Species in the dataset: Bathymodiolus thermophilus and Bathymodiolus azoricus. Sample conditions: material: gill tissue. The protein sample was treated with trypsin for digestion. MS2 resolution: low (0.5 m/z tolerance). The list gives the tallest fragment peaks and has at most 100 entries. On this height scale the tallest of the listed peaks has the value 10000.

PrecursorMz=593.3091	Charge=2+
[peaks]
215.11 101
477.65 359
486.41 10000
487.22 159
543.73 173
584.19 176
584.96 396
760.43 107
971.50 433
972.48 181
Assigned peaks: 971.50 (y10), 486.41 (y10++), 215.11 (b2), 972.48 (y10 isotope)
Sequence: VDPNGDVTIAGK
Conf.: probable
Molecular formula: C50H84N14O19
Monoisotopic mass: 1184.6037 Da
Matched intensity: 89%
Measured neutral mass: 1184.604 Da